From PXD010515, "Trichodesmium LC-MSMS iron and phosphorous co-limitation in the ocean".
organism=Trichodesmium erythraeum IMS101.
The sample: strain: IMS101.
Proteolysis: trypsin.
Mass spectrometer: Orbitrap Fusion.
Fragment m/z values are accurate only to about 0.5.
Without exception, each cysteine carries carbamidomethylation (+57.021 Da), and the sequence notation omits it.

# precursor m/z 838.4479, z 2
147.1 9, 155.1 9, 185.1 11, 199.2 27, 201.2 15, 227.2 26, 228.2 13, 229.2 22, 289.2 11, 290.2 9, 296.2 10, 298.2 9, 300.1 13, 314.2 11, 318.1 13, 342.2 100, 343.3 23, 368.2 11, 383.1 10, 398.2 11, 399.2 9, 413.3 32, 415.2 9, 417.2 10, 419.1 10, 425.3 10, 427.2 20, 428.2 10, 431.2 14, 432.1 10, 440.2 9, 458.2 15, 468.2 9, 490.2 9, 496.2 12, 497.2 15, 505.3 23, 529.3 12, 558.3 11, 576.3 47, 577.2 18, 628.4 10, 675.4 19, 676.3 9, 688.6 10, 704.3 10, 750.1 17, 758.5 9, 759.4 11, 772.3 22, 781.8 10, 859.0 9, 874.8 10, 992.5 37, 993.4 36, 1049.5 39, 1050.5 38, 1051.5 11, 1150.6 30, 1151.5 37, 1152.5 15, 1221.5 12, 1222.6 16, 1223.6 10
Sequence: ILDIATGPGYVATDAAK
Conf.: 99%
Mods: none; Calculated monoisotopic mass: 1674.8829 Da; Mass error: -1.0 ppm; Explained intensity: 42%; Cleavages seen: 11 of 16; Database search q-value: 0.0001; Protein: Methyltransferase type 11 (Tery_1067, Q116Y8); Residues: 50-66; Measured neutral mass: 1674.881 Da; Residues whose order the peaks leave open: P8-Y10, T13-D14
Interpreted peaks: 342.2 = b3+, 576.3 = y6+, 1049.5 = y11+, 992.5 = y10+, 1150.6 = y12+, 199.2 = a2+, 227.2 = b2+, 505.3 = y5+, 427.2 = a4+, 675.4 = y7+, 577.2 = y6+ M+1, 201.2 = y2-NH3+, 1221.5 = y13+, 558.3 = y6-H2O+, 289.2 = y3+, 314.2 = a3+, 676.3 = y7+ M+1, 147.1 = y1+